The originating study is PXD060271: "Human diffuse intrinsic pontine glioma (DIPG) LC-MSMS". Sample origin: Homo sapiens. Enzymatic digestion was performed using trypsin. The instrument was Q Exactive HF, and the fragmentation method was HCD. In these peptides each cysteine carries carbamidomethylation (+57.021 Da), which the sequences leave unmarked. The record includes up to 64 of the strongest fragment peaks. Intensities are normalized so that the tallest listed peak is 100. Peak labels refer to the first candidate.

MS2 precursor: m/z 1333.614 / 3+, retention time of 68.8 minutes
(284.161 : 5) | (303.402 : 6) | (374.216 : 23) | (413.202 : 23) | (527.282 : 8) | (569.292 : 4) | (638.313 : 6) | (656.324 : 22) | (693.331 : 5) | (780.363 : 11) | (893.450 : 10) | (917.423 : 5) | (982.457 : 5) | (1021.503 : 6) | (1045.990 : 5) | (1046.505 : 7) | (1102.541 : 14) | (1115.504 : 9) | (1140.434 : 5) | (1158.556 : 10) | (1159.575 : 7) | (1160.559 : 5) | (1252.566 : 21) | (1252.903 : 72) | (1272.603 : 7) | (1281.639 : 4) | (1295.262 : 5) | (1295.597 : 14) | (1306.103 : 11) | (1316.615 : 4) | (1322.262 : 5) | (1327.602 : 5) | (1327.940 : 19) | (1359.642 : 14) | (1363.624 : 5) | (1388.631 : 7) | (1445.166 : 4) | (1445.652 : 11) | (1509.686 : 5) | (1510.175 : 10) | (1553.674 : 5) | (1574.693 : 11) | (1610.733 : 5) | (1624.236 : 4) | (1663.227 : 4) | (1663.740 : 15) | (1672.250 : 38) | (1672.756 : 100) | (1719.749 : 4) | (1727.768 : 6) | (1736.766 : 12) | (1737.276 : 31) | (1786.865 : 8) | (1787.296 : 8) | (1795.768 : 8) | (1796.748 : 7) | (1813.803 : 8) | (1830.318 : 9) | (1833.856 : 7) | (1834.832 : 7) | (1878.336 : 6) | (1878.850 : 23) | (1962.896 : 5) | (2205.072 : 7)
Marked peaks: 374.216 (y(3)), 693.331 (y(6)), 780.363 (y(7)), 893.450 (y(8)), 1021.503 (y(9)), 1158.556 (y(10)), 1272.603 (y(11)), 1359.642 (y(12)), 1833.856 (y(17)), 917.423 (y(17)²⁺), 1962.896 (y(18)), 1045.990 (y(19)²⁺), 1102.541 (y(20)²⁺), 1306.103 (y(23)²⁺), 1363.624 (y(24)²⁺), 1445.166 (y(25)²⁺), 1509.686 (y(26)²⁺), 1672.250 (y(29)²⁺), 1736.766 (y(30)²⁺), 1878.336 (y(33)²⁺), 1252.566 (y(33)³⁺), 1295.262 (y(34)³⁺), 527.282 (b(5)), 656.324 (b(6)), 1388.631 (b(12)), 1795.768 (b(15)), 1553.674 (b(27)²⁺), 1663.227 (y(29)-H2O²⁺), 1663.740 (y(29)-NH3²⁺), 1727.768 (y(30)-H2O²⁺), 638.313 (b(6)-H2O), 1327.602 (parent-H2O³⁺), 1327.940 (parent-NH3³⁺), 284.161 (int PSV), 413.202 (int PSVE), 1252.903 (y(33)³⁺ 13C), 1295.597 (y(34)³⁺ 13C), 1510.175 (y(26)²⁺ 13C), 1672.756 (y(29)²⁺ 13C), 1737.276 (y(30)²⁺ 13C), 1878.850 (y(33)²⁺ 13C)
ID: DKPSVEPVEEYDYEDLKESSNSVSNHQLSGFDQAR
ID confidence: 0.99
Modified residues: none; Chemical formula: C170H256N46O66; Theoretical neutral mass: 3997.8090 Da; Intensity explained: 80%; Cleavages seen: 20 of 34; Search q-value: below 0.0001; Organism: Homo sapiens; Observed mass: 3997.820 Da; Stretches of unproven order: P3-V5, P7-E9, Y13-D15, S19-V23, G30-D32, Q33-R35